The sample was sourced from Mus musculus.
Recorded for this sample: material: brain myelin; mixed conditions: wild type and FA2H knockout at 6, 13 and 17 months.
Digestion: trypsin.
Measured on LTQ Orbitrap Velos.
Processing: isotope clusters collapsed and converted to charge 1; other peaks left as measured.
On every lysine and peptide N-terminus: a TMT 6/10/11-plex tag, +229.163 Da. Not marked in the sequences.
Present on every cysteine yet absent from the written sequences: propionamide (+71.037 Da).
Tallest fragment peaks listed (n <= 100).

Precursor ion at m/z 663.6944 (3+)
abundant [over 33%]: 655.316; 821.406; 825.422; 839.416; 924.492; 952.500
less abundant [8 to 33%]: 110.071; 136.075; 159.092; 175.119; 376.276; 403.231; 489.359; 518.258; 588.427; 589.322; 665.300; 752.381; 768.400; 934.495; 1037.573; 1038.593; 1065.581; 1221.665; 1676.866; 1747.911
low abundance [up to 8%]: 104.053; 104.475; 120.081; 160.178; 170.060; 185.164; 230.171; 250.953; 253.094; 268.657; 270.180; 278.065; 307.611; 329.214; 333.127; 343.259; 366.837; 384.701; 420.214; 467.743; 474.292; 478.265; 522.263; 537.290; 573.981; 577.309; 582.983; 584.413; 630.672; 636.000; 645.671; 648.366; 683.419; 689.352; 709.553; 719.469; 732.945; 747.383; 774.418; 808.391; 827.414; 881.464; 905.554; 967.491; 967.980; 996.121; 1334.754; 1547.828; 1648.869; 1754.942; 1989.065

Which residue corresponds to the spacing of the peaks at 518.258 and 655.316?
Delta = 137.058; match: histidine (H) (residue mass 137.059).

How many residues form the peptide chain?
Residues: 15.

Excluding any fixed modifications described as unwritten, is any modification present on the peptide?
No.

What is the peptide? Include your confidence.
LMDYSLLVGIHDVER
ID confidence: 0.99

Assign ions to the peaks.
175.119: y1
403.231: y3
518.258: y4
655.316: y5
768.400: y6
384.701: y6++
825.422: y7
924.492: y8
1037.573: y9
343.259: b1
474.292: b2
589.322: b3
752.381: b4
839.416: b5
952.500: b6
1065.581: b7
1221.665: b9
1334.754: b10
808.391: y7-NH3
821.406: b5-H2O
934.495: b6-H2O
1989.065: prec
253.094: int. HD
270.180: int. LVG
104.053: immonium M
110.071: immonium H
136.075: immonium Y
230.171: cleaved tag

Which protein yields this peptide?
Phosphatidylinositol 5-phosphate 4-kinase type-2 alpha (Pip4k2a, O70172), residues 271 to 285.

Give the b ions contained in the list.
b1, b2, b3, b4, b5, b6, b7, b9 and b10.

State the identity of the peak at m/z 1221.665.
The peak at m/z 1221.665 is b9: the first 9 residues (LMDYSLLVG), charge 1+.